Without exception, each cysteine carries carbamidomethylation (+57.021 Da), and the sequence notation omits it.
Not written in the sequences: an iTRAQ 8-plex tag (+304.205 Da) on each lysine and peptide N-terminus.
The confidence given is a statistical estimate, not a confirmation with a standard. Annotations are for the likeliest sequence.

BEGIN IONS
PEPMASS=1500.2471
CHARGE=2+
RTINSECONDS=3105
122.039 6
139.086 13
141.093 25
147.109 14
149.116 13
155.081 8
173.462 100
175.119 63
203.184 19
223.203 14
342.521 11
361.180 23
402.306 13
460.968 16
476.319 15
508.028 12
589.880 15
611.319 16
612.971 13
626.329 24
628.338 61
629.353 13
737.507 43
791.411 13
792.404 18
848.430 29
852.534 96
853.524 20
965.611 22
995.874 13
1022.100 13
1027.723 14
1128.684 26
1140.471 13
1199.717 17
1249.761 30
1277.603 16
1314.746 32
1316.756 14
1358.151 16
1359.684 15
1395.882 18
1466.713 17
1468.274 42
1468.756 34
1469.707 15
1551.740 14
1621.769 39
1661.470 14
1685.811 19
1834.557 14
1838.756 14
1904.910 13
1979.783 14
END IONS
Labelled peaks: 175.119 y_1 +R; 361.180 y_3 +AD; 628.338 y_6 +PGI; 791.411 y_7 +Y; 737.507 b_1 +K; 852.534 b_2 +D; 965.611 b_3 +L; 1128.684 b_4 +Y; 1199.717 b_5 +A; 1314.746 b_6 +N(deam); 611.319 y_6-NH3
Best match: KDLYAN(deam)NVM(ox)SGGTTMYPGIADR (80%)

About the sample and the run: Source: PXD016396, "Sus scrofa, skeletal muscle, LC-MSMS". The sample was sourced from Sus scrofa domesticus. Conditions of this sample: run type: fraction series; strain: Duroc x Landrace x Large White crossbred; material: longissimus dorsi skeletal muscle; multiplexed diets: control (1.31% lysine), lysine deficiency (0.83% lysine), lysine rescue, pooled reference; fraction: 14. Protease used: trypsin. Precursors were fragmented using HCD; instrument: Orbitrap Fusion.